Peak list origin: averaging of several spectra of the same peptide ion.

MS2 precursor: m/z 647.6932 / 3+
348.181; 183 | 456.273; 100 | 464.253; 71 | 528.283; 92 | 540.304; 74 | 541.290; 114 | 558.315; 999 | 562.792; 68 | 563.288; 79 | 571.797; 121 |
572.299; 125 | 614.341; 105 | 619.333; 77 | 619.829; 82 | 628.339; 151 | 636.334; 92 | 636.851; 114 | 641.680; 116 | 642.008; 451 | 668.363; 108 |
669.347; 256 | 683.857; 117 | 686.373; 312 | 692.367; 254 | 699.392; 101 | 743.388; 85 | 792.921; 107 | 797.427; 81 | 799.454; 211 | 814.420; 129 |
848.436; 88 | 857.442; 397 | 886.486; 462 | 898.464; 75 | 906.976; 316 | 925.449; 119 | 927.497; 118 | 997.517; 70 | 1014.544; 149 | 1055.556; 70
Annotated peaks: 348.181 [y3] | 558.315 [y5] | 686.373 [y6] | 799.454 [y7] | 886.486 [y8] | 1014.544 [y9] | 743.388 [y13^2+] | 792.921 [y14^2+] | 857.442 [y15^2+] | 906.976 [y16^2+] | 456.273 [b4] | 699.392 [b6] | 814.420 [b7] | 927.497 [b8] | 464.253 [b8^2+] | 1055.556 [b9] | 528.283 [b9^2+] | 571.797 [b10^2+] | 628.339 [b11^2+] | 692.367 [b12^2+] | 797.427 [b14^2+] | 540.304 [y5-H2O] | 541.290 [y5-NH3] | 668.363 [y6-H2O] | 669.347 [y6-NH3] | 997.517 [y9-NH3] | 848.436 [y15-H2O^2+] | 898.464 [y16-NH3^2+] | 562.792 [b10-H2O^2+] | 563.288 [b10-NH3^2+] | 619.333 [b11-H2O^2+] | 619.829 [b11-NH3^2+] | 683.857 [b12-NH3^2+] | 641.680 [precursor-H2O^3+] | 642.008 [precursor-NH3^3+] | 572.299 [b10^2+ isotope]
Best hit: KVEVDKDLQSLQPLSNK, 99%
Modifications: none
Theoretical neutral mass: 1940.0579 Da
Bond coverage: 12 of 16

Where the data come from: The sample was prepared from Zea mays. Fragmentation was carried out by CID.